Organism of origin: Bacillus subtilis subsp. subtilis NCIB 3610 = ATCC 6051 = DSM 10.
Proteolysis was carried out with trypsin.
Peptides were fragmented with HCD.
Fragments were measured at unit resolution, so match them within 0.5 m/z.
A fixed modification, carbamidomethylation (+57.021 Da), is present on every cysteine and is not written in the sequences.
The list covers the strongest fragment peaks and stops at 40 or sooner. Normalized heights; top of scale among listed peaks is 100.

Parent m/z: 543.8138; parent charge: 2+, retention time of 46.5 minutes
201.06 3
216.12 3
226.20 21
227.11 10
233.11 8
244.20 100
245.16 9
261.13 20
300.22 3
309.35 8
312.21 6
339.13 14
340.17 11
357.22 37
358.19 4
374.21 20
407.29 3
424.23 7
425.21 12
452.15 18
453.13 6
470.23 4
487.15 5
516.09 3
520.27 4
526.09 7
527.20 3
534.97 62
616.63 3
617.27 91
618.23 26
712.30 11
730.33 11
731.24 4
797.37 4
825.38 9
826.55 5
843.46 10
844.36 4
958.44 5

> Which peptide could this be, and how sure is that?
QDLIPYLPK
Chance of being right: 90%

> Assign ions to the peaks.
m/z 216.12: a2
m/z 226.20: b2-18 or y2-18
m/z 244.20: y2 or b2
m/z 261.13: y4^2
m/z 309.35: y5^2
m/z 339.13: b3-18 or y3-18
m/z 357.22: y3 or b3
m/z 452.15: b4-18
m/z 470.23: b4
m/z 520.27: y4
m/z 534.97: precursor-18^2
m/z 617.27: y5
m/z 618.23: y5+i
m/z 712.30: b6-18
m/z 730.33: y6 or b6
m/z 825.38: b7-18
m/z 843.46: b7 or y7
m/z 958.44: y8

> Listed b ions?
b4.

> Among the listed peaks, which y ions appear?
y4, y5 and y8.

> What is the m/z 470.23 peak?
It is b4 at m/z 470.23: the first 4 residues (QDLI), charge 1+.

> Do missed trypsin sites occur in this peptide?
There are none.